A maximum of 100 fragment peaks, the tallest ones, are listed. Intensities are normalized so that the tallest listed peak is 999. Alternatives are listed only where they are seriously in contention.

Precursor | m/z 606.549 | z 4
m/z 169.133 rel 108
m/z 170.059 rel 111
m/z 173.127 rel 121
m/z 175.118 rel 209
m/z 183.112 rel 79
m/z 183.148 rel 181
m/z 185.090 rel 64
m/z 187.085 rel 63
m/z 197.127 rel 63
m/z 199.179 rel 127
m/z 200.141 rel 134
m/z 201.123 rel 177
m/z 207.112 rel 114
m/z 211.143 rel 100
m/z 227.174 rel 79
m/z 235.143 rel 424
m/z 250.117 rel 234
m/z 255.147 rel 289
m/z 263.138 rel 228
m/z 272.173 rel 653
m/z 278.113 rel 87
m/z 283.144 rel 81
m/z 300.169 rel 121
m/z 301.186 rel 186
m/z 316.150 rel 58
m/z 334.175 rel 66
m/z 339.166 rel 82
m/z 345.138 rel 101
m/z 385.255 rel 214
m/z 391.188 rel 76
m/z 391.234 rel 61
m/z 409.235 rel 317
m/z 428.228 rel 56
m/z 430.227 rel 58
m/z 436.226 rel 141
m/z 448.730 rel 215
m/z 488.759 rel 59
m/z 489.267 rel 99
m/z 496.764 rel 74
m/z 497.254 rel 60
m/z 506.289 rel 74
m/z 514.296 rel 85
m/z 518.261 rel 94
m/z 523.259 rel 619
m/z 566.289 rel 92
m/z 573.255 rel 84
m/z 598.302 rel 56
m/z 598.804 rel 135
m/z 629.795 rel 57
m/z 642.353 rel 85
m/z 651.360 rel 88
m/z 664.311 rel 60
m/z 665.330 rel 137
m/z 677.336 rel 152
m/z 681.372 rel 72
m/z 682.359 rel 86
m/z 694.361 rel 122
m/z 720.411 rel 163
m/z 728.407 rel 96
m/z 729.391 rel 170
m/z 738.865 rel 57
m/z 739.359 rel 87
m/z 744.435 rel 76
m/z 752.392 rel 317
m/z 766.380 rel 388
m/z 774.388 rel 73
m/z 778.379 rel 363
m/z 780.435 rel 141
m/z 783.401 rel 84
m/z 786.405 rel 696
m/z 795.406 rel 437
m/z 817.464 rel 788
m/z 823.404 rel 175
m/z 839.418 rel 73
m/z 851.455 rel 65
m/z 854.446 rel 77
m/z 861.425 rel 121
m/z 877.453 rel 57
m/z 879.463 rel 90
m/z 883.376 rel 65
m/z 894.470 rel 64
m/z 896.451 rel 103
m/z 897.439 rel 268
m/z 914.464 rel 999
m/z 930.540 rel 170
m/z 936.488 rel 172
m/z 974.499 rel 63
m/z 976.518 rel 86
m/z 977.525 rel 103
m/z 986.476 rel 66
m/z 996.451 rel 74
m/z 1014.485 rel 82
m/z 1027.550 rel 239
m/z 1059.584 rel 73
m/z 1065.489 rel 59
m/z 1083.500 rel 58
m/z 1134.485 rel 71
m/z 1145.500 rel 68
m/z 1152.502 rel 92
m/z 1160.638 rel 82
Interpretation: VYAC[Carbamidomethyl]EVTHQGLSSPVTK[Carbamyl]SFNR (confidence 90%)
Modified residues: carbamidomethylation on C4 and carbamylation on K17
Theoretical neutral mass: 2422.1699 Da
Intensity explained: 21%
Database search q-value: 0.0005
Interpreted peaks:
175.118	y1
436.226	y3
523.259	y4
694.361	y5
795.406	y6
894.470	y7
263.138	b2
334.175	b3
1145.500	b10
573.255	b10(2+)
629.795	b11(2+)
677.336	y5-17
778.379	y6-17
877.453	y7-17
974.499	y8-17
664.311	b12-18(2+)
235.143	a2

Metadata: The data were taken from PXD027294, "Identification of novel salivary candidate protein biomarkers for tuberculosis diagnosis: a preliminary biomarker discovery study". The analysed material came from Homo sapiens. Sample conditions: material: saliva. Protease for the digest: trypsin. The fragmentation method was HCD, and the measurements were made on Q Exactive.